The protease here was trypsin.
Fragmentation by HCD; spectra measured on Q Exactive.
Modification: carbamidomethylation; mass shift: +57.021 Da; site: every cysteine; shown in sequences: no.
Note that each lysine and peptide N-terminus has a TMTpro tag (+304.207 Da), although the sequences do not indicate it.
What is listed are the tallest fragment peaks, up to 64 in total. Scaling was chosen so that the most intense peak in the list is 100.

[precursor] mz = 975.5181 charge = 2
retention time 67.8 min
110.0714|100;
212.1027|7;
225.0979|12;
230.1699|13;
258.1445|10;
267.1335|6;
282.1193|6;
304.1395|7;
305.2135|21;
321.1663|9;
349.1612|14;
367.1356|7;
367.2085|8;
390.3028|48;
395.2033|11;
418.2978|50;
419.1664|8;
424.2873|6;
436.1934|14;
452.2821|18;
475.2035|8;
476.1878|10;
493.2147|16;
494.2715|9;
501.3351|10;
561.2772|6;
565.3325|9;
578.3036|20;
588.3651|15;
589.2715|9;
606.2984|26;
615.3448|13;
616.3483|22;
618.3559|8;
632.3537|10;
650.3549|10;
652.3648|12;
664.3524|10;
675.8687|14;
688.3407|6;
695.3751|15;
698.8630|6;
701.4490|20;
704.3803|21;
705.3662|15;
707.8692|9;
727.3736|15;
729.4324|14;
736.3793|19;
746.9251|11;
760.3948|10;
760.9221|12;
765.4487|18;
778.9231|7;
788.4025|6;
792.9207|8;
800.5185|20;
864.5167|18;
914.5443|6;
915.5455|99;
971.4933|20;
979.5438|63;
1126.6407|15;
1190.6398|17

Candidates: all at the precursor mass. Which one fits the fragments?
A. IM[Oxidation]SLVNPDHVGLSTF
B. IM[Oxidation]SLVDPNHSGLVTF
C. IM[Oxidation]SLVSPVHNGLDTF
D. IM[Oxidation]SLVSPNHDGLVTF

Result: B, IM[Oxidation]SLVDPNHSGLVTF. Ion types: b and y; matched: 9 for A, 14 for B, 6 for C and 11 for D.

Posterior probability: 99%
Identified fragments:
110.0714  imm(H)
915.5455  b6-CH4SO
979.5438  b6
418.2978  b1
390.3028  a1
606.2984  int PNHSGL
305.2135  intact tag
800.5185  b5-CH4SO
701.4490  b4-CH4SO
971.4933  y9
736.3793  b11++
765.4487  b4
864.5167  b5
1190.6398  b8
493.2147  int PNHSG
1126.6407  b8-CH4SO
588.3651  b3-CH4SO
727.3736  b11-H2O++
349.1612  int PNH
436.1934  int PNHS
652.3648  b3
225.0979  int HS
395.2033  int HSGL
664.3524  b9++
760.3948  y7
501.3351  b2-CH4SO
258.1445  int SGL
707.8692  b10++
565.3325  b2
792.9207  b12++
212.1027  int PN
282.1193  int HSG
267.1335  y2
698.8630  b10-H2O++